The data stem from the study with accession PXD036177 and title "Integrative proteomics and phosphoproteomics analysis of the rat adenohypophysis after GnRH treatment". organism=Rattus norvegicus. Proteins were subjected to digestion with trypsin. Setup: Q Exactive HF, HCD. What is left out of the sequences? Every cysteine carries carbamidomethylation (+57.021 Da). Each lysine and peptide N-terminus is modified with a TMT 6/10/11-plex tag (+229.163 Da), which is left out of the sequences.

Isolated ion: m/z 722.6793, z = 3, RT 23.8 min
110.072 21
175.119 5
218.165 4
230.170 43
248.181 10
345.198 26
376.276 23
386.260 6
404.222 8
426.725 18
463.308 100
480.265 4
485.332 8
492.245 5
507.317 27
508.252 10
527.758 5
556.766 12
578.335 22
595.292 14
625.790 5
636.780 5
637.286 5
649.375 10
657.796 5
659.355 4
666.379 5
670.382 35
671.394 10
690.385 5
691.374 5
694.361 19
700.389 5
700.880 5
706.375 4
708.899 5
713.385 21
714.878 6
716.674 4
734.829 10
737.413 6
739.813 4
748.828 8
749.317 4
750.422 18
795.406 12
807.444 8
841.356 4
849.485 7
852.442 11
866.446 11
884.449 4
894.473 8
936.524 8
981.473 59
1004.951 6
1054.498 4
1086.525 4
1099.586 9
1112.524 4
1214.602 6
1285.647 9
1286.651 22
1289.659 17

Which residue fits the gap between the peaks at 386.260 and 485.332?
The spacing of 99.072 matches valine (V), whose residue mass is 99.068.

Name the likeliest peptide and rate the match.
GVVHDDMECSHYMK
Confidence: confident

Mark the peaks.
{"110.07": "imm H", "230.17": "cleaved tag", "376.28": "y1", "386.26": "b2", "404.22": "y4++", "426.73": "b6++", "485.33": "b3", "492.25": "b7++", "507.32": "y2", "527.76": "y6++", "556.77": "b8++", "636.78": "b9++", "637.29": "b9++ M+1", "657.80": "y8++", "670.38": "y3", "716.67": "precursor-H2O+++", "737.41": "b5", "739.81": "b11-H2O++", "748.83": "b11++", "807.44": "y4", "841.36": "y11++", "852.44": "b6", "894.47": "y5", "1054.50": "y6", "1112.52": "b8"}

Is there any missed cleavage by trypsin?
No missed sites.

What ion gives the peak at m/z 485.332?
m/z 485.332 = b3; the first 3 residues (GVV), charge 1+.

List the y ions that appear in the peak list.
y1, y2, y3, y4, y5, y6, y8 and y11.